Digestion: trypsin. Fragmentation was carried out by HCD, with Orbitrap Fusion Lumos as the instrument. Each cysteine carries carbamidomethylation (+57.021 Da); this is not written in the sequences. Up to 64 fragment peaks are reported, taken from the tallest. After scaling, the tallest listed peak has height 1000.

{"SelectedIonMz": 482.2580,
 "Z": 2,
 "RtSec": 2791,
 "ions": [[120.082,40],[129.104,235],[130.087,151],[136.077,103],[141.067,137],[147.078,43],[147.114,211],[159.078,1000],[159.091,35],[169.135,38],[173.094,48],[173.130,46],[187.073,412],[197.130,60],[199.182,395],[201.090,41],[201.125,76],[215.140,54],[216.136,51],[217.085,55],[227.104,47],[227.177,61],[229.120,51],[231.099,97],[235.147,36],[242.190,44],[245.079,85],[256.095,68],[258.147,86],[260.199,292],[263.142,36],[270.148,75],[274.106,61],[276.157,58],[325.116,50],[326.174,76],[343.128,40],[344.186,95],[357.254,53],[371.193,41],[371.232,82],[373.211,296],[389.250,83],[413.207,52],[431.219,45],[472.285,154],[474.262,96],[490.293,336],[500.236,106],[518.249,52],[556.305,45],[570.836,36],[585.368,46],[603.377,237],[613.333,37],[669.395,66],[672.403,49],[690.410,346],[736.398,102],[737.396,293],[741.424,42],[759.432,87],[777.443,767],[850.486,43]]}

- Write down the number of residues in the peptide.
  Number of residues: 9.

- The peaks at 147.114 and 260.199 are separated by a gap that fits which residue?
  The difference is 113.085, which corresponds to leucine or isoleucine (L/I), residue mass 113.084.

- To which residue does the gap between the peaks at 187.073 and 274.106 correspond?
  Peak-to-peak difference 87.033; matches serine (S), residue mass 87.032.

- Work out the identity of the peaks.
  147.114 [y1 +K] | 260.199 [y2 +L] | 490.293 [y4 +TE] | 603.377 [y5 +L] | 690.410 [y6 +S] | 777.443 [y7 +S] | 187.073 [b2 +DA] | 274.106 [b3 +S] | 129.104 [y1-H2O] | 130.087 [y1-NH3] | 242.190 [y2-H2O] | 371.232 [y3-H2O] | 472.285 [y4-H2O] | 585.368 [y5-H2O] | 672.403 [y6-H2O] | 759.432 [y7-H2O] | 256.095 [b3-H2O] | 343.128 [b4-H2O] | 159.078 [a2] | 173.130 [int SL-CO] | 197.130 [int LT-H2O] | 201.125 [int SL] | 215.140 [int LT] | 231.099 [int TE] | 326.174 [int LTE-H2O] | 344.186 [int LTE] | 431.219 [int SLTE]

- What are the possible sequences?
  1. DASSLTELK, firm, 99%

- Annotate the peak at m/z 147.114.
  The peak at m/z 147.114 belongs to y1, i.e. the last residue (K), charge 1+.

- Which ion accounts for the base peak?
  m/z 159.078 is identified as a2, representing the first 2 residues (DA), charge 1+, minus CO.

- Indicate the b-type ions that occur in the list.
  b2 and b3.

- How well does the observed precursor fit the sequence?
  We calculate m/z 482.2533, so the error is +9.8 ppm.